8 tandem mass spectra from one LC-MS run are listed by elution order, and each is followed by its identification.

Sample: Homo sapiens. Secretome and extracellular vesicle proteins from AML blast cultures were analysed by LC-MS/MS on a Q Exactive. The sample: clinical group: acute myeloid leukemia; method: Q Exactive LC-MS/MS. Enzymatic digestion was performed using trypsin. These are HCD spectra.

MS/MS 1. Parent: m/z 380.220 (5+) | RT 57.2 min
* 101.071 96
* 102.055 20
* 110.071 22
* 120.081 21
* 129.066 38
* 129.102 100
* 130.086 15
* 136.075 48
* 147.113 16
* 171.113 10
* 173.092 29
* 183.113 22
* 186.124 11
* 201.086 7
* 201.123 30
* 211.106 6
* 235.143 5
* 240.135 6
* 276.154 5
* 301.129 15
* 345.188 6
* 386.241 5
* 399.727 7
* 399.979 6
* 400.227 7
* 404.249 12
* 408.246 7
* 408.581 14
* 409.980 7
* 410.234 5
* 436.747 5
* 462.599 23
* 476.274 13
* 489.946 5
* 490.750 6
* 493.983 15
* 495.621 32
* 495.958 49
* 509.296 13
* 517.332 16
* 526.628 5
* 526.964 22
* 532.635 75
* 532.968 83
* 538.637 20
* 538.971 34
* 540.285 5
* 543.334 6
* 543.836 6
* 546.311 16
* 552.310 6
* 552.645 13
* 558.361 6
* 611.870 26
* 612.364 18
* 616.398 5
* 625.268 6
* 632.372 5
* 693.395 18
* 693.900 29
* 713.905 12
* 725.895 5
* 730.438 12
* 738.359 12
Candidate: [+42.0106]-IGAEVYHNLKNVIKEK (prob. 90%)
What each peak is:
* 101.071 96 none
* 102.055 20 Imm-E
* 110.071 22 Imm-H
* 120.081 21 none
* 129.066 38 none
* 129.102 100 y1-H2O
* 130.086 15 y1-NH3
* 136.075 48 Imm-Y
* 147.113 16 y1
* 171.113 10 none
* 173.092 29 none
* 183.113 22 none
* 186.124 11 none
* 201.086 7 none
* 201.123 30 none
* 211.106 6 none
* 235.143 5 none
* 240.135 6 none
* 276.154 5 y2
* 301.129 15 none
* 345.188 6 none
* 386.241 5 y3-H2O
* 399.727 7 none
* 399.979 6 none
* 400.227 7 none
* 404.249 12 y3
* 408.246 7 y10+++
* 408.581 14 none
* 409.980 7 none
* 410.234 5 none
* 436.747 5 none
* 462.599 23 y11+++
* 476.274 13 none
* 489.946 5 none
* 490.750 6 none
* 493.983 15 none
* 495.621 32 y12+++
* 495.958 49 y12+++ isotope
* 509.296 13 none
* 517.332 16 y4
* 526.628 5 none
* 526.964 22 none
* 532.635 75 none
* 532.968 83 none
* 538.637 20 y13+++
* 538.971 34 y13+++ isotope
* 540.285 5 none
* 543.334 6 y9++
* 543.836 6 y9++ isotope
* 546.311 16 none
* 552.310 6 none
* 552.645 13 none
* 558.361 6 none
* 611.870 26 y10++
* 612.364 18 none
* 616.398 5 y5
* 625.268 6 none
* 632.372 5 none
* 693.395 18 y11++
* 693.900 29 y11++ isotope
* 713.905 12 none
* 725.895 5 none
* 730.438 12 y6
* 738.359 12 none

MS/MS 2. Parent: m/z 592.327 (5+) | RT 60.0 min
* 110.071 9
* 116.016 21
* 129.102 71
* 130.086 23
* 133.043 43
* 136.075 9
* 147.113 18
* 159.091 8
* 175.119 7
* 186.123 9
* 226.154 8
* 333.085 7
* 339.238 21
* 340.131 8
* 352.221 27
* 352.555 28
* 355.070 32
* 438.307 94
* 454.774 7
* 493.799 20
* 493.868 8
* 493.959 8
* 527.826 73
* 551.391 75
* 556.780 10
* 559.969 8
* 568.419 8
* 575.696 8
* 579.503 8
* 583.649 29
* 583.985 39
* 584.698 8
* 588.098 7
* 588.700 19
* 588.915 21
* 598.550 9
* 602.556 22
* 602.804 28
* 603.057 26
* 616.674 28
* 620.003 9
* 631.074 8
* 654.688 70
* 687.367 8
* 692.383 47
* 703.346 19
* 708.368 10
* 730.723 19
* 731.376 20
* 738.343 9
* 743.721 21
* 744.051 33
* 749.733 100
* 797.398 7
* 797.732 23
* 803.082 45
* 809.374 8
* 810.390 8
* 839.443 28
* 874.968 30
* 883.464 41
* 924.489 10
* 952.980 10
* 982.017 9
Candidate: KPLVLC[+57.0215]GDLNVAHEEIDLRNPKGNKK (prob. 99%)
What each peak is:
* 110.071 9 Imm-H
* 116.016 21 none
* 129.102 71 y1-H2O
* 130.086 23 y1-NH3
* 133.043 43 Imm-C(cam)
* 136.075 9 none
* 147.113 18 y1
* 159.091 8 none
* 175.119 7 none
* 186.123 9 int(KG)
* 226.154 8 b2
* 333.085 7 int(C[+57.0215]GD)
* 339.238 21 b3
* 340.131 8 none
* 352.221 27 y9+++
* 352.555 28 y9+++ isotope
* 355.070 32 none
* 438.307 94 b4
* 454.774 7 none
* 493.799 20 none
* 493.868 8 none
* 493.959 8 none
* 527.826 73 y9++
* 551.391 75 b5
* 556.780 10 none
* 559.969 8 y14+++
* 568.419 8 none
* 575.696 8 none
* 579.503 8 none
* 583.649 29 y15+++
* 583.985 39 y15+++ isotope
* 584.698 8 none
* 588.098 7 none
* 588.700 19 none
* 588.915 21 parent-NH3^5
* 598.550 9 none
* 602.556 22 none
* 602.804 28 none
* 603.057 26 none
* 616.674 28 y16+++
* 620.003 9 none
* 631.074 8 none
* 654.688 70 y17+++
* 687.367 8 none
* 692.383 47 y18+++
* 703.346 19 none
* 708.368 10 none
* 730.723 19 y19+++
* 731.376 20 none
* 738.343 9 none
* 743.721 21 none
* 744.051 33 none
* 749.733 100 y20+++
* 797.398 7 none
* 797.732 23 none
* 803.082 45 y21+++
* 809.374 8 none
* 810.390 8 none
* 839.443 28 none
* 874.968 30 y15++
* 883.464 41 b8
* 924.489 10 none
* 952.980 10 none
* 982.017 9 none

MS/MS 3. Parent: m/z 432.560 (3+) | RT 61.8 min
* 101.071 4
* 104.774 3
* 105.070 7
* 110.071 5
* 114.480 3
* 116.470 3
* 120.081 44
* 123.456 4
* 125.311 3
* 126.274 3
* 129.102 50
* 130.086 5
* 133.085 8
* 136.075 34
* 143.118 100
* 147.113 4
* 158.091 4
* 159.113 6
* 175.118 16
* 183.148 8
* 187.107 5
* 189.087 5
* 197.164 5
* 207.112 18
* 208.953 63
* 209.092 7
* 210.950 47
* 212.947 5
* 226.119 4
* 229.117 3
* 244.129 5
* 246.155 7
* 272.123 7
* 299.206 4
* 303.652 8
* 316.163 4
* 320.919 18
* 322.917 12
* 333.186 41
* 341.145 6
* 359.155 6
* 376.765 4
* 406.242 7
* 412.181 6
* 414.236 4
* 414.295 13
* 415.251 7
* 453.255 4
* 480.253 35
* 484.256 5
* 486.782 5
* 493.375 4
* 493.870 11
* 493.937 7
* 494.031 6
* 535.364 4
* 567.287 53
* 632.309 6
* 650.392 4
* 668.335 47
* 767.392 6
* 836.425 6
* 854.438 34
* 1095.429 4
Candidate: GIDGVSVTSFSAR (prob. 99%)
What each peak is:
* 101.071 4 none
* 104.774 3 none
* 105.070 7 none
* 110.071 5 none
* 114.480 3 none
* 116.470 3 none
* 120.081 44 Imm-F
* 123.456 4 none
* 125.311 3 none
* 126.274 3 none
* 129.102 50 none
* 130.086 5 none
* 133.085 8 none
* 136.075 34 none
* 143.118 100 a2
* 147.113 4 none
* 158.091 4 y1-NH3
* 159.113 6 int(VS-CO)
* 175.118 16 y1
* 183.148 8 none
* 187.107 5 int(VS)
* 189.087 5 int(TS)
* 197.164 5 none
* 207.112 18 none
* 208.953 63 none
* 209.092 7 none
* 210.950 47 none
* 212.947 5 none
* 226.119 4 int(GVS-H2O)
* 229.117 3 int(ID)
* 244.129 5 int(GVS)
* 246.155 7 y2
* 272.123 7 int(DGV)
* 299.206 4 none
* 303.652 8 none
* 316.163 4 y3-NH3
* 320.919 18 none
* 322.917 12 none
* 333.186 41 y3
* 341.145 6 none
* 359.155 6 int(DGVS)
* 376.765 4 none
* 406.242 7 none
* 412.181 6 none
* 414.236 4 none
* 414.295 13 none
* 415.251 7 none
* 453.255 4 none
* 480.253 35 y4
* 484.256 5 none
* 486.782 5 none
* 493.375 4 none
* 493.870 11 none
* 493.937 7 none
* 494.031 6 none
* 535.364 4 none
* 567.287 53 y5
* 632.309 6 none
* 650.392 4 none
* 668.335 47 y6
* 767.392 6 y7
* 836.425 6 y8-H2O
* 854.438 34 y8
* 1095.429 4 none

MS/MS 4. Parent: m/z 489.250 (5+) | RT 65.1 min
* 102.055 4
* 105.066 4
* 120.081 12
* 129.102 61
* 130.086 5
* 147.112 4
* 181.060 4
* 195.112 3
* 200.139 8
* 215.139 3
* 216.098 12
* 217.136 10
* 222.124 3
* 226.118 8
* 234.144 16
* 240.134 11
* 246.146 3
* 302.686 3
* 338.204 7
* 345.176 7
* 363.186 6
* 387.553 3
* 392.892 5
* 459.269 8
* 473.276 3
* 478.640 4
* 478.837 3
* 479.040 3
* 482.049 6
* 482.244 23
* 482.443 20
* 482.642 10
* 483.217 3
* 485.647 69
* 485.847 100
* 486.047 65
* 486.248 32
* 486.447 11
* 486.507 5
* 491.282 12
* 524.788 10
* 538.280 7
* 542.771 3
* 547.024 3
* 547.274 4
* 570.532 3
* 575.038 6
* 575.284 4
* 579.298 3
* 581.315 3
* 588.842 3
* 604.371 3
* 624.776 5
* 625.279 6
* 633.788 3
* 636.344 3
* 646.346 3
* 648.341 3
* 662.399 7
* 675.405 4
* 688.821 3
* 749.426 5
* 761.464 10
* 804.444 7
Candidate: EKNESNKSSFDKMIEAIKESK (prob. 99%)
What each peak is:
* 102.055 4 a1
* 105.066 4 none
* 120.081 12 Imm-F
* 129.102 61 y1-H2O
* 130.086 5 y1-NH3
* 147.112 4 y1
* 181.060 4 none
* 195.112 3 none
* 200.139 8 none
* 215.139 3 none
* 216.098 12 none
* 217.136 10 none
* 222.124 3 none
* 226.118 8 none
* 234.144 16 y2
* 240.134 11 b2-H2O
* 246.146 3 y4++
* 302.686 3 y5++
* 338.204 7 y6++
* 345.176 7 y3-H2O
* 363.186 6 y3
* 387.553 3 none
* 392.892 5 y10+++
* 459.269 8 y8++
* 473.276 3 y4-H2O
* 478.640 4 none
* 478.837 3 none
* 479.040 3 none
* 482.049 6 none
* 482.244 23 none
* 482.443 20 none
* 482.642 10 none
* 483.217 3 b4-H2O
* 485.647 69 parent-H2O^5
* 485.847 100 parent-NH3^5
* 486.047 65 parent-NH3^5 isotope
* 486.248 32 parent-NH3^5 2nd isotope
* 486.447 11 parent-NH3^5 3rd isotope
* 486.507 5 none
* 491.282 12 y4
* 524.788 10 y9++
* 538.280 7 y14+++
* 542.771 3 none
* 547.024 3 none
* 547.274 4 none
* 570.532 3 none
* 575.038 6 none
* 575.284 4 none
* 579.298 3 none
* 581.315 3 none
* 588.842 3 y10++
* 604.371 3 y5
* 624.776 5 b11-H2O++
* 625.279 6 b11-H2O++ isotope
* 633.788 3 b11++
* 636.344 3 none
* 646.346 3 y11++
* 648.341 3 none
* 662.399 7 none
* 675.405 4 y6
* 688.821 3 b12-H2O++
* 749.426 5 none
* 761.464 10 none
* 804.444 7 y7

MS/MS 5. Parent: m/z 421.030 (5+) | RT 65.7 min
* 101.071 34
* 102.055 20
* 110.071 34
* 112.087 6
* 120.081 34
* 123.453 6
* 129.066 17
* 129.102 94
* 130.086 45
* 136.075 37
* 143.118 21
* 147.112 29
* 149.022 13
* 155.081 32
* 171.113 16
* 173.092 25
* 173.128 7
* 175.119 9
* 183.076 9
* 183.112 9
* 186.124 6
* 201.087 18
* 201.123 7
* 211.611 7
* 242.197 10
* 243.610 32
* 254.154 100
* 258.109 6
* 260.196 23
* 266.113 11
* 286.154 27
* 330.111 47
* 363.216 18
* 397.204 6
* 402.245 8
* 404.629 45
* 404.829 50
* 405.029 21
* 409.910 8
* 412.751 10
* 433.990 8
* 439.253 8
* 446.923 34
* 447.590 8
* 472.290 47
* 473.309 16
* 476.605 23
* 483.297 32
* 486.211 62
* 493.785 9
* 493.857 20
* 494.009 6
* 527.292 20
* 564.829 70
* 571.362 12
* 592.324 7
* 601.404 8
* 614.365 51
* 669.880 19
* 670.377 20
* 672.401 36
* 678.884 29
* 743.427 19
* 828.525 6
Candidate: EAM[+15.9949]RIGAEVYHNLKNVIK (prob. 99%)
What each peak is:
* 101.071 34 int(GA-CO)
* 102.055 20 a1
* 110.071 34 Imm-H
* 112.087 6 Imm-R-NH3
* 120.081 34 none
* 123.453 6 none
* 129.066 17 int(GA)
* 129.102 94 y1-H2O
* 130.086 45 y1-NH3
* 136.075 37 Imm-Y
* 143.118 21 int(IG-CO)
* 147.112 29 y1
* 149.022 13 none
* 155.081 32 none
* 171.113 16 int(IG)
* 173.092 25 a2
* 173.128 7 none
* 175.119 9 none
* 183.076 9 b2-H2O
* 183.112 9 none
* 186.124 6 none
* 201.087 18 b2
* 201.123 7 none
* 211.611 7 none
* 242.197 10 none
* 243.610 32 b4-H2O++
* 254.154 100 none
* 258.109 6 int(GAE)
* 260.196 23 y2
* 266.113 11 none
* 286.154 27 none
* 330.111 47 b3-H2O
* 363.216 18 none
* 397.204 6 none
* 402.245 8 none
* 404.629 45 none
* 404.829 50 none
* 405.029 21 none
* 409.910 8 y10+++
* 412.751 10 none
* 433.990 8 none
* 439.253 8 none
* 446.923 34 none
* 447.590 8 none
* 472.290 47 none
* 473.309 16 y4
* 476.605 23 y12+++
* 483.297 32 y8++
* 486.211 62 b4-H2O
* 493.785 9 none
* 493.857 20 none
* 494.009 6 none
* 527.292 20 none
* 564.829 70 y9++
* 571.362 12 none
* 592.324 7 none
* 601.404 8 y5
* 614.365 51 y10++
* 669.880 19 y11-H2O++
* 670.377 20 y11-NH3++
* 672.401 36 none
* 678.884 29 y11++
* 743.427 19 none
* 828.525 6 y7

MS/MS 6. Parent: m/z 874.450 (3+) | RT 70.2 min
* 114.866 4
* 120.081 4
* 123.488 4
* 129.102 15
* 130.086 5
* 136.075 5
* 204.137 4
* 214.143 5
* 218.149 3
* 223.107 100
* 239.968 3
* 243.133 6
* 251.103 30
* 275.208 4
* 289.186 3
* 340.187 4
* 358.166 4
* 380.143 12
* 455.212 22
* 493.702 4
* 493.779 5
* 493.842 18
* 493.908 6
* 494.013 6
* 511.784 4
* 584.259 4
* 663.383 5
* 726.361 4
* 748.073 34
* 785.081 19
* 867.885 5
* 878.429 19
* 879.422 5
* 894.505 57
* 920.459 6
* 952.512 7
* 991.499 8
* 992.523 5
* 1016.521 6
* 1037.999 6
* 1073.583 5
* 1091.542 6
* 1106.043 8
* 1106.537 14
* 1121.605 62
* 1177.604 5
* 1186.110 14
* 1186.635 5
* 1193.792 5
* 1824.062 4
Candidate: SYEPLEDPGVKSVTKIYNYYKK (prob. 90%)
What each peak is:
* 114.866 4 none
* 120.081 4 none
* 123.488 4 none
* 129.102 15 y1-H2O
* 130.086 5 y1-NH3
* 136.075 5 Imm-Y
* 204.137 4 none
* 214.143 5 none
* 218.149 3 none
* 223.107 100 a2
* 239.968 3 none
* 243.133 6 int(LE)
* 251.103 30 b2
* 275.208 4 y2
* 289.186 3 none
* 340.187 4 int(EPL)
* 358.166 4 none
* 380.143 12 b3
* 455.212 22 int(PLED)
* 493.702 4 none
* 493.779 5 none
* 493.842 18 none
* 493.908 6 none
* 494.013 6 none
* 511.784 4 none
* 584.259 4 none
* 663.383 5 none
* 726.361 4 none
* 748.073 34 y19+++
* 785.081 19 none
* 867.885 5 none
* 878.429 19 y6
* 879.422 5 none
* 894.505 57 y15++
* 920.459 6 none
* 952.512 7 none
* 991.499 8 none
* 992.523 5 none
* 1016.521 6 y17++
* 1037.999 6 none
* 1073.583 5 none
* 1091.542 6 none
* 1106.043 8 none
* 1106.537 14 none
* 1121.605 62 y19++
* 1177.604 5 y20-NH3++
* 1186.110 14 y20++
* 1186.635 5 none
* 1193.792 5 none
* 1824.062 4 none

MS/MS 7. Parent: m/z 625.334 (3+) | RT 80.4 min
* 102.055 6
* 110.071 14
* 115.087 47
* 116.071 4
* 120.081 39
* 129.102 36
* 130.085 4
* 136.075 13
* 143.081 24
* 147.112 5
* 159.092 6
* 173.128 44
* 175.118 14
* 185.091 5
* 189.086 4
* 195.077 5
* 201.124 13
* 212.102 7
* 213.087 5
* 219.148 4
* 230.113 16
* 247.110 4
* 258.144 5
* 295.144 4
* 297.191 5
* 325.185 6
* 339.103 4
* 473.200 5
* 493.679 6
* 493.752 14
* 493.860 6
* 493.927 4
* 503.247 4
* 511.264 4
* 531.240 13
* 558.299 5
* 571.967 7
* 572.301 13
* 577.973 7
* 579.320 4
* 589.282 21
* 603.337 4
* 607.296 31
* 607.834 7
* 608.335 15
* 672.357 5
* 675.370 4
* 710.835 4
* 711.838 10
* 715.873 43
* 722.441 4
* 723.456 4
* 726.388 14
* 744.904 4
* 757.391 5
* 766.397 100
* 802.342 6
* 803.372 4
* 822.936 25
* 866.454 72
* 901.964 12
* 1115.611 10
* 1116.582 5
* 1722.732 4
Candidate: AASITSEVFNKFFKER (prob. 99%)
What each peak is:
* 102.055 6 Imm-E
* 110.071 14 none
* 115.087 47 a2
* 116.071 4 none
* 120.081 39 Imm-F
* 129.102 36 none
* 130.085 4 none
* 136.075 13 none
* 143.081 24 b2
* 147.112 5 none
* 159.092 6 none
* 173.128 44 int(SI-CO)
* 175.118 14 y1
* 185.091 5 none
* 189.086 4 int(TS)
* 195.077 5 none
* 201.124 13 int(SI)
* 212.102 7 b3-H2O
* 213.087 5 none
* 219.148 4 none
* 230.113 16 b3
* 247.110 4 none
* 258.144 5 int(KE)
* 295.144 4 int(FF)
* 297.191 5 none
* 325.185 6 b4-H2O
* 339.103 4 none
* 473.200 5 none
* 493.679 6 none
* 493.752 14 none
* 493.860 6 none
* 493.927 4 none
* 503.247 4 none
* 511.264 4 none
* 531.240 13 none
* 558.299 5 y8++
* 571.967 7 none
* 572.301 13 none
* 577.973 7 y14+++
* 579.320 4 y4
* 589.282 21 none
* 603.337 4 none
* 607.296 31 none
* 607.834 7 y9++
* 608.335 15 none
* 672.357 5 y10++
* 675.370 4 none
* 710.835 4 none
* 711.838 10 none
* 715.873 43 y11++
* 722.441 4 none
* 723.456 4 none
* 726.388 14 y5
* 744.904 4 none
* 757.391 5 y12-H2O++
* 766.397 100 y12++
* 802.342 6 none
* 803.372 4 none
* 822.936 25 y13++
* 866.454 72 y14++
* 901.964 12 y15++
* 1115.611 10 y8
* 1116.582 5 none
* 1722.732 4 none

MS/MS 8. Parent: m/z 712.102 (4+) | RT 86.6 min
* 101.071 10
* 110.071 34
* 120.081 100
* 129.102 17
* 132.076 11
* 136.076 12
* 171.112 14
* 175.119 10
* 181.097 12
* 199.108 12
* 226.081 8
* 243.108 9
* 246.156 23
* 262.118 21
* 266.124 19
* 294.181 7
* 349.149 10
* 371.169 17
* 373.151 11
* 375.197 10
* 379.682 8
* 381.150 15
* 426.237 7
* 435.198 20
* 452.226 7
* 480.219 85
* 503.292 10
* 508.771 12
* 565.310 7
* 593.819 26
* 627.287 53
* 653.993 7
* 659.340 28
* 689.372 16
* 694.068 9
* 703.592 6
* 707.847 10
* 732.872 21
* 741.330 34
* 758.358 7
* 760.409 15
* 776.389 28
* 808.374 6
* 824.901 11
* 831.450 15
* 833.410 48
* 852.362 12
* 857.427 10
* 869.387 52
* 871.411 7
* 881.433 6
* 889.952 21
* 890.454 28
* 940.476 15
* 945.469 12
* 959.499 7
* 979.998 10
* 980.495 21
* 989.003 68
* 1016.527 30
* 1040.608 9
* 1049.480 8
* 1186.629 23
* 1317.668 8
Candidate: HQDVFNQPTLNSFMGLGQAAWKEAR (prob. 99%)
What each peak is:
* 101.071 10 Imm-Q
* 110.071 34 Imm-H
* 120.081 100 Imm-F
* 129.102 17 none
* 132.076 11 none
* 136.076 12 none
* 171.112 14 int(GL)
* 175.119 10 y1
* 181.097 12 int(PT-H2O)
* 199.108 12 int(PT)
* 226.081 8 none
* 243.108 9 int(NQ)
* 246.156 23 y2
* 262.118 21 int(FN)
* 266.124 19 b2
* 294.181 7 none
* 349.149 10 int(NSF)
* 371.169 17 b6++
* 373.151 11 none
* 375.197 10 y3
* 379.682 8 none
* 381.150 15 b3
* 426.237 7 int(PTLN)
* 435.198 20 b7++
* 452.226 7 a4
* 480.219 85 b4
* 503.292 10 y4
* 508.771 12 y9++
* 565.310 7 y10++
* 593.819 26 y11++
* 627.287 53 b5
* 653.993 7 none
* 659.340 28 y12++
* 689.372 16 y5
* 694.068 9 none
* 703.592 6 none
* 707.847 10 parent-NH3++++
* 732.872 21 y13++
* 741.330 34 b6
* 758.358 7 none
* 760.409 15 y6
* 776.389 28 y14++
* 808.374 6 none
* 824.901 11 y15-NH3++
* 831.450 15 y7
* 833.410 48 y15++
* 852.362 12 b7-NH3
* 857.427 10 none
* 869.387 52 b7
* 871.411 7 none
* 881.433 6 y16-NH3++
* 889.952 21 y16++
* 890.454 28 y16++ isotope
* 940.476 15 y17++
* 945.469 12 none
* 959.499 7 y8
* 979.998 10 y18-H2O++
* 980.495 21 y18-NH3++
* 989.003 68 y18++
* 1016.527 30 y9
* 1040.608 9 none
* 1049.480 8 b9-H2O
* 1186.629 23 y11
* 1317.668 8 y12